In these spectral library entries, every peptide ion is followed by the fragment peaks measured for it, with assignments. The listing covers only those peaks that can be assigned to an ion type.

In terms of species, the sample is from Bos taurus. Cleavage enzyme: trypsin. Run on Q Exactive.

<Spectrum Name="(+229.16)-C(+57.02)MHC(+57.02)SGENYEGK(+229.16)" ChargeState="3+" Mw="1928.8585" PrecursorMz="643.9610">
<mz>102.055 110.072 133.043 136.076 230.170 376.276 390.197 433.297 493.241 521.243 562.340 603.229 658.298</mz>
<rel>34 999 59 32 394 167 22 68 21 34 44 21 30</rel>
<ann>"immonium E" "immonium H" "immonium C(cam)" "immonium Y" "tag ion" "y1" "b1" "y2" "a2" "b2" "y3" "b8(2+)" "b3"</ann>
</Spectrum>
Estimated confidence: 0.99

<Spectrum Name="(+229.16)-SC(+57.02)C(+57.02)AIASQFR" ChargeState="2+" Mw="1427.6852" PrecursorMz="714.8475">
<mz>101.071 112.087 120.081 133.043 158.093 175.119 230.170 289.208 305.161 317.201 322.187 392.105 449.237 477.237 520.250 537.276 608.315 637.263 680.305 705.840 708.295 721.401 792.438 793.386 821.383 892.421 952.465 979.448 1107.508 1112.497</mz>
<rel>78 88 220 58 178 457 999 88 130 108 42 60 41 57 37 50 91 117 78 96 277 58 51 57 220 161 74 67 47 70</rel>
<ann>"immonium Q" "immonium R-17" "immonium F" "immonium C(cam)" "y1-17" "y1" "tag ion" "a1" "y2-17" "b1" "y2" "internal-C(+57.02)C(+57.02)A" "a2" "b2" "y4-17" "y4" "y5" "b3" "a4" "p-18(2+)" "b4" "y6" "y7" "a5" "b5" "b6" "y8" "b7" "b8" "y9"</ann>
</Spectrum>
Estimated confidence: 0.99

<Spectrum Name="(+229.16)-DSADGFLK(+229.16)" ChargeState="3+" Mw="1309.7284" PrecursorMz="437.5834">
<mz>120.081 230.170 245.184 345.197 359.250 376.275 404.234 414.217 432.229 475.271 485.254 489.359 503.266 618.293 636.427 647.320 657.305 675.314 794.387 804.373 822.383</mz>
<rel>999 217 14 70 16 624 34 14 101 44 12 355 124 229 14 11 14 347 84 12 59</rel>
<ann>"immonium F" "tag ion" "y2(2+)" "b1" "y1-17" "y1" "a2" "b2-18" "b2" "a3" "b3-18" "y2" "b3" "b4" "y3" "a5" "b5-18" "b5" "a6" "b6-18" "b6"</ann>
</Spectrum>
Estimated confidence: 0.99

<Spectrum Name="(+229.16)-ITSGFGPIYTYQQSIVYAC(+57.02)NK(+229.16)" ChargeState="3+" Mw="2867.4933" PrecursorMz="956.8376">
<mz>101.071 120.081 136.076 155.082 173.128 201.123 230.170 237.123 247.107 257.124 265.118 292.129 343.254 376.275 490.318 588.355 650.349 707.432 721.386 735.423 792.445 884.449 974.588 983.517 1002.582 1096.598 1165.643 1183.631 1248.693 1266.695 1429.758</mz>
<rel>160 291 976 56 70 71 999 136 76 81 119 129 103 404 150 123 287 63 319 221 466 402 141 314 391 74 166 110 71 130 58</rel>
<ann>"immonium Q" "immonium F" "immonium Y" "internal-GP" "internal-SI-28" "internal-SI" "tag ion" "internal-YT-28" "internal-YT-18" "internal-QQ" "internal-YT" "internal-YQ" "b1" "y1" "y2" "b4" "y3" "a5" "y4" "b5" "b6" "y5" "a8" "y6" "b8" "y7" "b9" "y8" "b10-18" "b10" "b11"</ann>
</Spectrum>
Estimated confidence: 0.99